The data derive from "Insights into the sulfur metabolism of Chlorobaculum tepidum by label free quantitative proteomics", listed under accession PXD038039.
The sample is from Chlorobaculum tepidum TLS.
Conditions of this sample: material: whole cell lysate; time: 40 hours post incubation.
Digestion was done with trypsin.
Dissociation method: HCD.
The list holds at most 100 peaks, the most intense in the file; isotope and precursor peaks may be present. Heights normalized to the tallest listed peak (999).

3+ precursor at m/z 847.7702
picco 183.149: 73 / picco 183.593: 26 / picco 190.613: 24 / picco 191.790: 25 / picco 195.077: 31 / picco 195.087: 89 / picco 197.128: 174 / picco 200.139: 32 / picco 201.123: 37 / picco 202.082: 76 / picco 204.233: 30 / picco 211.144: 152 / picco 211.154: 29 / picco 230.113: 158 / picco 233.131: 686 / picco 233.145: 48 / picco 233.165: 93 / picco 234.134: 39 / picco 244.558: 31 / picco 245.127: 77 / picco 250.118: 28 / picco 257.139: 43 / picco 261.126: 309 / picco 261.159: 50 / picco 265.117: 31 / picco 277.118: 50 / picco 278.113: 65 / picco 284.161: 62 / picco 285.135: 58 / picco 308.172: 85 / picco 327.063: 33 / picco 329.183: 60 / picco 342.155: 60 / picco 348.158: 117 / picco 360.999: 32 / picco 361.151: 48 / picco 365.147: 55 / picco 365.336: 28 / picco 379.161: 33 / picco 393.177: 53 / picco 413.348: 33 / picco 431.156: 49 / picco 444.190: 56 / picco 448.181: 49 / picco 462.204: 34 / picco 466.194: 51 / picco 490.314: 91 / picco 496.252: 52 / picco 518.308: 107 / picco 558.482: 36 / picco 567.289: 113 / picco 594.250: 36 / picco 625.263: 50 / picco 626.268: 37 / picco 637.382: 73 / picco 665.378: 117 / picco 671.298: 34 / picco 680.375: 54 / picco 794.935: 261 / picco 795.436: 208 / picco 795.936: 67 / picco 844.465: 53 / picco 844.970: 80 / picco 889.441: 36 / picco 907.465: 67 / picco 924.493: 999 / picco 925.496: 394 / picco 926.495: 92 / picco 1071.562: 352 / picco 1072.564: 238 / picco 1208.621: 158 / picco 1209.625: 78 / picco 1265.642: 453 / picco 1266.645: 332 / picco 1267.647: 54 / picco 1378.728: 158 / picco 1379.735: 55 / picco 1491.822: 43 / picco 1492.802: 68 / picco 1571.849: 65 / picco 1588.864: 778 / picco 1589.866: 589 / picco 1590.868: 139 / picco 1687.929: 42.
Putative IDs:
1. M[Oxidation]LSNYTQVPLIGHFPFIASFSR: 99%
PTMs: oxidation on M1
Formula: C119H177N29O31S
Monoisotopic mass: 2540.2886 Da
Cleavages seen: 15 of 21
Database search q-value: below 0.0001
Species: Chlorobaculum tepidum
Order not shown by the fragments: M1-L2, T6-Q7, P15-F16, S19-R22
Ion assignments:
m/z 496.252: y(4)
m/z 567.289: y(5)
m/z 680.375: y(6)
m/z 924.493: y(8)
m/z 1071.562: y(9)
m/z 1208.621: y(10)
m/z 1265.642: y(11)
m/z 1378.728: y(12)
m/z 1491.822: y(13)
m/z 1588.864: y(14)
m/z 794.935: y(14)^2
m/z 1687.929: y(15)
m/z 844.465: y(15)^2
m/z 261.126: b(2)
m/z 348.158: b(3)
m/z 462.204: b(4)
m/z 625.263: b(5)
m/z 245.127: y(2)-NH3
m/z 907.465: y(8)-NH3
m/z 1571.849: y(14)-NH3
m/z 197.128: b(2)-CH4SO
m/z 284.161: b(3)-CH4SO
m/z 444.190: b(4)-H2O
m/z 889.441: b(8)-CH4SO
m/z 233.131: a(2)
m/z 183.149: int PL-CO
m/z 195.087: int GH
m/z 201.123: int LS
m/z 202.082: int SN
m/z 211.144: int PL
m/z 230.113: int TQ
m/z 233.165: int FI-CO
m/z 250.118: int NY-CO
m/z 257.139: int HF-CO
m/z 261.159: int FI
m/z 265.117: int YT
m/z 278.113: int NY
m/z 285.135: int HF
m/z 308.172: int IGH
m/z 329.183: int TQV
m/z 342.155: int GHF
m/z 361.151: int NYT-H2O
m/z 365.147: int SNY
m/z 379.161: int NYT
m/z 393.177: int YTQ
m/z 466.194: int SNYT
m/z 518.308: int PLIGH
m/z 665.378: int PLIGHF
m/z 234.134: a(2) M+1
m/z 626.268: b(5) M+1
m/z 795.436: y(14)^2 M+1
m/z 795.936: y(14)^2 M+2
m/z 844.970: y(15)^2 M+1
m/z 925.496: y(8) M+1
m/z 926.495: y(8) M+2
m/z 1072.564: y(9) M+1
m/z 1209.625: y(10) M+1
m/z 1266.645: y(11) M+1
m/z 1267.647: y(11) M+2
m/z 1379.735: y(12) M+1
m/z 1589.866: y(14) M+1
m/z 1590.868: y(14) M+2